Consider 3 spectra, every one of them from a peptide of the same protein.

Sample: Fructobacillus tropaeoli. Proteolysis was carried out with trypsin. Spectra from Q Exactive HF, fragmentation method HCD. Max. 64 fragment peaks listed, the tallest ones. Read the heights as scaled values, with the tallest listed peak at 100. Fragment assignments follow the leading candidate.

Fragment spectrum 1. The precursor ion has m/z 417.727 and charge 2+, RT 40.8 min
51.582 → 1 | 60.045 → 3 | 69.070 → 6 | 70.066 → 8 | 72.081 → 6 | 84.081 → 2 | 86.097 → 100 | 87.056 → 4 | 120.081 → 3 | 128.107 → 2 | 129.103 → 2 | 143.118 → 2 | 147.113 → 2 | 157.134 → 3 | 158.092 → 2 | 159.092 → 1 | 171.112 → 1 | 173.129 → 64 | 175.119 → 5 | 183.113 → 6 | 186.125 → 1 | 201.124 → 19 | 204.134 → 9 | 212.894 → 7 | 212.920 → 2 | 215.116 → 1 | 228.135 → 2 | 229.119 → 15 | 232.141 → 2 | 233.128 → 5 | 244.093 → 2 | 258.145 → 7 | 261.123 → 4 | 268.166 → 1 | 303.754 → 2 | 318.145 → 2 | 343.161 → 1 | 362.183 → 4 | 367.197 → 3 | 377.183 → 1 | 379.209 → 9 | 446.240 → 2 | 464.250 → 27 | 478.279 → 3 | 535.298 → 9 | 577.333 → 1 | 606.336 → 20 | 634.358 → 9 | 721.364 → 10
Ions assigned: [(72.081, "imm(V)"), (86.097, "imm(L/I)"), (120.081, "imm(F)"), (158.092, "y1-NH3"), (175.119, "y1"), (201.124, "a2"), (215.116, "y2-NH3"), (228.135, "int. AGV"), (229.119, "b2"), (232.141, "y2"), (244.093, "int. DAG"), (343.161, "int. DAGV"), (362.183, "y3-NH3"), (379.209, "y3"), (478.279, "y4"), (535.298, "y5"), (606.336, "y6"), (721.364, "y7")]
Suggested sequence: IDAGVFGR
Probability correct: 0.99
Probable co-eluting peptide: SLGLPYGK, 2+, precursor 417.74. Ions: y1 147.113, y2 204.134, b3 258.145, y3 367.197, y4 464.250, y5 577.333, y6 634.358

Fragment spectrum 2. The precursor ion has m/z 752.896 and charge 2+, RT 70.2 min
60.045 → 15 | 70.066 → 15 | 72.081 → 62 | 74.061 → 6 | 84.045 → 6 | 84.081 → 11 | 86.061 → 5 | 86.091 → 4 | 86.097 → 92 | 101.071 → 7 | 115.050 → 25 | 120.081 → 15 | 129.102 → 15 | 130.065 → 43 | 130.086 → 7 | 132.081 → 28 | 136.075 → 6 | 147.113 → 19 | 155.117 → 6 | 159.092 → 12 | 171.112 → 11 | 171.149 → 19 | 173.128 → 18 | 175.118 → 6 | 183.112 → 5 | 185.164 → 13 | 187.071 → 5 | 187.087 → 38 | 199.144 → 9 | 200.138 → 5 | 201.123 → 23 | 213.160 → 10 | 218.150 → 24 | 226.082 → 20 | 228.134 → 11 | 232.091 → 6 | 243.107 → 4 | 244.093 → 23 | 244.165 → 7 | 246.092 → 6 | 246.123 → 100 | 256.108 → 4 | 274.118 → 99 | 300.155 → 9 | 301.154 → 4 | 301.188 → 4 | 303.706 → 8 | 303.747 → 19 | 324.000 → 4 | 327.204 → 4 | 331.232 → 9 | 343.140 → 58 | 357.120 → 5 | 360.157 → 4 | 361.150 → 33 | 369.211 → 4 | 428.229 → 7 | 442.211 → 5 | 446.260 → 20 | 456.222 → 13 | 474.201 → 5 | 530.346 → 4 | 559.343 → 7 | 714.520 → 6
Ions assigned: [(60.045, "a1"), (72.081, "imm(V)"), (84.045, "imm(Q-NH3)"), (84.081, "imm(K-NH3)"), (86.097, "imm(L/I)"), (101.071, "imm(Q)"), (129.102, "y1-H2O"), (130.086, "y1-NH3"), (147.113, "y1"), (159.092, "imm(W)"), (185.164, "int. IV-CO"), (200.138, "y2-H2O"), (201.123, "y2-NH3"), (213.160, "int. IV"), (218.150, "y2"), (228.134, "int. VQ"), (243.107, "int. QN"), (246.092, "int. NM"), (246.123, "a2"), (256.108, "b2-H2O"), (274.118, "b2"), (300.155, "int. DIA"), (331.232, "y3"), (343.140, "b3-H2O"), (360.157, "int. MLD"), (361.150, "b3"), (446.260, "y4"), (456.222, "b4-H2O"), (474.201, "int. NMLD"), (559.343, "y5")]
Suggested sequence: SWSIVQNMLDIAK
Probability correct: 0.99

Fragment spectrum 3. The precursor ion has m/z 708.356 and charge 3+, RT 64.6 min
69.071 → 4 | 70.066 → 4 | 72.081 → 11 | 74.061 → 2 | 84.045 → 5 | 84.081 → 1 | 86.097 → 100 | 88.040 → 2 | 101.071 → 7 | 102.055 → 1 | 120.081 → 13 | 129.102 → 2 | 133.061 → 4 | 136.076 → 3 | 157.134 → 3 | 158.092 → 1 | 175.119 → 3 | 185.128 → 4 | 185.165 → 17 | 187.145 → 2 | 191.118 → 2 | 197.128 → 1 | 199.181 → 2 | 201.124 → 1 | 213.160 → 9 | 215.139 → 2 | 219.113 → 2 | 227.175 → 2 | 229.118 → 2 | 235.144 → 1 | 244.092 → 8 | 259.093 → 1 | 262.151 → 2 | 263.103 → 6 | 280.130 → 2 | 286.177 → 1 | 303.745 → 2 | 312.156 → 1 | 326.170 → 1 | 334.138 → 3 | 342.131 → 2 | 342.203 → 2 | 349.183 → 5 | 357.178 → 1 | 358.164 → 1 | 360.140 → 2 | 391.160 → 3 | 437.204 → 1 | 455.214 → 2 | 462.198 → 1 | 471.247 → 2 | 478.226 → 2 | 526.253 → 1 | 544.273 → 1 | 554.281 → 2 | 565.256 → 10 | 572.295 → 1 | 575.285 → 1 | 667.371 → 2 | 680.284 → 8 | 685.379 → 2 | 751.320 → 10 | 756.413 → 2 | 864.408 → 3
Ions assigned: [(72.081, "imm(V)"), (74.061, "imm(T)"), (84.045, "imm(E-H2O)"), (86.097, "imm(L/I)"), (88.040, "imm(D)"), (101.071, "imm(Q)"), (102.055, "imm(E)"), (120.081, "imm(F)"), (157.134, "int. LA-CO"), (158.092, "y1-NH3"), (175.119, "y1"), (185.128, "int. LA"), (185.165, "a2"), (187.145, "int. TL-CO"), (191.118, "int. AF-CO"), (197.128, "int. TL-H2O"), (199.181, "int. IL-CO"), (201.124, "int. VE-CO"), (213.160, "b2"), (215.139, "int. TL"), (219.113, "int. AF"), (227.175, "int. IL"), (229.118, "int. VE"), (244.092, "int. DQ"), (259.093, "int. EE"), (262.151, "y2"), (263.103, "int. FD"), (286.177, "int. TLA"), (334.138, "int. AFD"), (342.131, "int. EET-H2O"), (342.203, "b3"), (349.183, "y3"), (357.178, "int. DQI"), (358.164, "int. VEE"), (360.140, "int. EET"), (391.160, "int. FDQ"), (462.198, "int. AFDQ"), (471.247, "b4"), (478.226, "y4"), (544.273, "y10-H2O++"), (554.281, "b5-H2O"), (565.256, "y5"), (572.295, "b5"), (667.371, "b6-H2O"), (680.284, "y6"), (685.379, "b6"), (751.320, "y7"), (756.413, "b7"), (864.408, "y8")]
Suggested sequence: LVEETLAFDQILADSESSR
Probability correct: 0.99

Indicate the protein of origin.
Neutral endopeptidase O (FTRO_0070370, A0A3F3H2L5).

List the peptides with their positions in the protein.
LVEETLAFDQILADSESSR (182-200), SWSIVQNMLDIAK (267-279), IDAGVFGR (287-294).

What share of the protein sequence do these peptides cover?
The protein has 628 residues and they cover 40 of them (6%).